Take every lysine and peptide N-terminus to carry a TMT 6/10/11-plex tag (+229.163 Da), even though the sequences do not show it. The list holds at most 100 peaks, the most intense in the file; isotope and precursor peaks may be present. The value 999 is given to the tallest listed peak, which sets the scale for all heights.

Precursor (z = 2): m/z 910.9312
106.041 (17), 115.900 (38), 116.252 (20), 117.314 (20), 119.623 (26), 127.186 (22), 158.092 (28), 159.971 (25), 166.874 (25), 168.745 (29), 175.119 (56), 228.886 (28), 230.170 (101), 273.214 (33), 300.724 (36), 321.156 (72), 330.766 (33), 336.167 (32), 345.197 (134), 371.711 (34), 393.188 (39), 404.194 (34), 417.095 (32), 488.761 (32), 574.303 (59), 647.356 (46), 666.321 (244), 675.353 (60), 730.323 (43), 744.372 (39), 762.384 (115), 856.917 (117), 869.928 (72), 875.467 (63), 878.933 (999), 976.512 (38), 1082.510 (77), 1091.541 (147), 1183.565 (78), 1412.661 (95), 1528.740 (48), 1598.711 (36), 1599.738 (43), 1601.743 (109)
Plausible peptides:
  DTQTSITDSSAM[+15.9949]YR [99%]
PTMs: oxidation on M12
Chemical formula: C71[13C]4H122N19[15N]O30S
Precursor mass error: +1.0 ppm
Matched intensity: 72%
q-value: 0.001
From protein: Signal recognition particle receptor subunit beta (SRPRB, A0A8C0MVG1)
Species: Canis lupus
Precursor neutral mass: 1819.848 Da
Order taken from the database: T2-Q3, S9-Y13
Fragment ions: 158.092: y1-NH3 | 175.119: y1 | 230.170: tag ion | 321.156: y2-NH3 | 345.197: b1 | 574.303: b3 | 647.356: a4 | 666.321: y6-CH4SO | 675.353: b4 | 730.323: y6 | 744.372: b5-H2O | 762.384: b5 | 875.467: b6 | 878.933: p-CH4SO++ | 976.512: b7 | 1082.510: y10-CH4SO | 1091.541: b8 | 1183.565: y11-CH4SO | 1412.661: y13-CH4SO

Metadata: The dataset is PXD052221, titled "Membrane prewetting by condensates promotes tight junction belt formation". The sample comes from Canis lupus familiaris. Time-resolved APEX2 proximity proteomics of ZO-1 in MDCK-II cells after a calcium switch, to follow how tight junction composition changes during belt assembly. Samples are compared with the calcium-depleted state (time zero) using TMT10plex labelling. Conditions of this sample: strain: MDCK-II. Cleaved with trypsin. Acquisition instrument: Orbitrap Fusion Lumos.